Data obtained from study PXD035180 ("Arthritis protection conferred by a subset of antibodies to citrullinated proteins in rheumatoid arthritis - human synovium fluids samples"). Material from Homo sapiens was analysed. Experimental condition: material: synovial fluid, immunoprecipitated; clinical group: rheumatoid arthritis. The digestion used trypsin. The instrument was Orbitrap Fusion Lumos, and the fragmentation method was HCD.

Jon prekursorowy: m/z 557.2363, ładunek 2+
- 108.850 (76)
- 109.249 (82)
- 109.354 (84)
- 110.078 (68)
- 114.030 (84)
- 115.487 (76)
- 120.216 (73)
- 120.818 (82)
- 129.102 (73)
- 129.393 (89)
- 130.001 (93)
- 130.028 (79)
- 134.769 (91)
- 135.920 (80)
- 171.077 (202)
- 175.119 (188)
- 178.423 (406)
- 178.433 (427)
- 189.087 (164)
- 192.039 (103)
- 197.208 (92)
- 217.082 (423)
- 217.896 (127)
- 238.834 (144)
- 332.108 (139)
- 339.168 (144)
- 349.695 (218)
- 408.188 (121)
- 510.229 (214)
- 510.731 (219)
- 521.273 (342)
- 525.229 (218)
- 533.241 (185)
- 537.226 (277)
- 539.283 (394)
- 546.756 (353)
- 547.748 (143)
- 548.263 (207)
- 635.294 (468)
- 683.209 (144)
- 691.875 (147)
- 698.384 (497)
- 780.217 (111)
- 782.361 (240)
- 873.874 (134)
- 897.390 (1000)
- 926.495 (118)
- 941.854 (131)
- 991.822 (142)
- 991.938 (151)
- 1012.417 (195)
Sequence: TDS(fo)FSC(cam)NVR [0.90]
Formula: C44H68N14O18S
Monoisotopic mass: 1112.4557 Da
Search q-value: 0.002
Order not shown by the fragments: C6-V8
What each peak is: 897.390: y7; 635.294: y5; 217.082: b2; 782.361: y6; 548.263: y4; 1012.417: y8; 175.119: y1; 189.087: a2; 332.108: b3